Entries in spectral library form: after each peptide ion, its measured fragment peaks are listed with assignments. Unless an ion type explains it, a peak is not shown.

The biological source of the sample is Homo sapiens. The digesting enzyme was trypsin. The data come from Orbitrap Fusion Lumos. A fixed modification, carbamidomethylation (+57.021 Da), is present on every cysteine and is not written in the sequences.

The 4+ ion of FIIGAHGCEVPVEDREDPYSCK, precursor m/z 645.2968
233.165(100.0) = a(2);
654.291(54.4) = y(5);
773.344(51.3) = y(20)^3;
747.829(28.0) = y(12)^2;
261.159(26.5) = b(2);
692.963(24.4) = y(17)^3;
970.410(23.0) = y(16)^2;
394.176(16.9) = y(3);
735.648(16.1) = y(19)^3;
307.144(13.3) = y(2);
1494.658(13.1) = y(12);
797.372(10.3) = y(13)^2;
379.211(9.8) = IGAH internal;
197.129(6.7) = VP internal;
169.134(6.7) = VP-CO internal;
716.647(6.6) = y(18)^3
Confidence in the match: 99%

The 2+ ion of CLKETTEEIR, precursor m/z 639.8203
877.426(100.0) = y(7);
1005.517(79.0) = y(8);
246.127(76.7) = a(2);
748.382(53.1) = y(6);
288.203(27.3) = y(2);
503.265(27.0) = y(8)^2;
175.118(22.7) = y(1);
647.337(16.1) = y(5);
274.122(15.6) = b(2);
630.811(12.4) = precursor-H2O^2;
242.186(9.1) = LK internal;
133.043(8.2) = a(1);
417.246(7.8) = y(3)
Confidence in the match: 99%

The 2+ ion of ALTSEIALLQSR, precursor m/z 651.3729
687.414(100.0) = y(6);
800.498(75.0) = y(7);
1016.569(57.8) = y(9);
157.134(49.9) = a(2);
1117.617(46.3) = y(10);
616.377(40.8) = y(5);
503.294(35.7) = y(4);
929.538(33.5) = y(8);
185.128(31.5) = b(2);
390.211(20.1) = y(3);
484.241(16.2) = b(5)-H2O;
300.120(14.6) = TSE-H2O internal;
286.177(12.6) = b(3);
171.077(10.8) = TS-H2O internal;
215.139(10.0) = LT internal;
262.151(9.9) = y(2);
175.119(9.7) = y(1);
318.129(9.5) = TSE internal;
189.087(8.8) = TS internal;
502.249(8.1) = b(5);
597.325(6.6) = b(6)-H2O;
242.150(5.8) = LQ internal;
355.198(5.8) = b(4)-H2O
Confidence in the match: 99%

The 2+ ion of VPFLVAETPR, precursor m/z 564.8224
672.366(100.0) = y(6);
785.449(84.7) = y(7);
932.516(75.7) = y(8);
573.298(74.0) = y(5);
245.128(51.3) = PF internal;
217.133(46.0) = PF-CO internal;
358.211(38.6) = PFL internal;
120.080(35.2) = Imm-F;
515.289(30.4) = y(9)^2;
169.133(30.2) = a(2);
197.128(29.0) = b(2);
344.195(19.4) = b(3);
457.279(19.1) = b(4);
1029.566(17.1) = y(9);
502.263(15.8) = y(4);
373.219(14.3) = y(3);
175.118(12.4) = y(1);
233.164(12.2) = FL-CO internal;
429.285(11.7) = a(4);
255.144(11.7) = y(2)-NH3;
272.171(10.3) = y(2);
261.157(9.5) = FL internal
Confidence in the match: 99%